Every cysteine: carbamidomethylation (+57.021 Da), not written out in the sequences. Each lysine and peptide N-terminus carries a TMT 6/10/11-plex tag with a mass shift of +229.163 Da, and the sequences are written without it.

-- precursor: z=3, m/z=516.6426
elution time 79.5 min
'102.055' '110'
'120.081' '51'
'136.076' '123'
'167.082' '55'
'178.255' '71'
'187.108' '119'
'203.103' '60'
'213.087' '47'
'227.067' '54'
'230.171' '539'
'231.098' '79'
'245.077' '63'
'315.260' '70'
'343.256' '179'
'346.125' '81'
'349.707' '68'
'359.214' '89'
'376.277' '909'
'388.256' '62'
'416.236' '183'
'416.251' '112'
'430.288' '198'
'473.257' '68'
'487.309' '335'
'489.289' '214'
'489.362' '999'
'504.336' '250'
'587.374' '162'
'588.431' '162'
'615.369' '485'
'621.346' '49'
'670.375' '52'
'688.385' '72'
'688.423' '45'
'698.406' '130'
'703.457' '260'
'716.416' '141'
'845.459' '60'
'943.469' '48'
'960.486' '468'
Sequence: LSGQTEDVLK
ID confidence: 99%
Calculated mass: 1546.8972 Da; Share of listed intensity explained: 78%; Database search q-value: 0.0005; Protein match: ResB family protein (Dhaf_3358, B8G2M6); Position in protein: 116-125; Protein's organism: Desulfitobacterium hafniense
Peak assignments: y1 +K 376.277, y2 +L 489.362, y3 +V 588.431, y4 +D 703.457, b1 +L 343.256, b2 +S 430.288, b3 +G 487.309, b4 +Q 615.369, b5 +T 716.416, b6 +E 845.459, b7 +D 960.486, b5-H2O 698.406, b7-NH3 943.469, a1 315.260, a4 587.374, a5 688.423, internal TE-CO 203.103, internal TE-H2O 213.087, internal ED-H2O 227.067, internal TE 231.098, internal ED 245.077, internal TED 346.125, E immonium 102.055, cleaved tag 230.171

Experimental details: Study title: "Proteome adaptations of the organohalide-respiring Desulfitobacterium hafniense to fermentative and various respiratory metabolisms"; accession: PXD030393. Organism: Desulfitobacterium hafniense DCB-2. The sample: strain: DCB-2; material: cells; extract: OFF-Gel peptide fraction; fraction: 02. Enzymatic digestion was performed using trypsin. Fragment spectra were generated by HCD and measured on Orbitrap Fusion Lumos.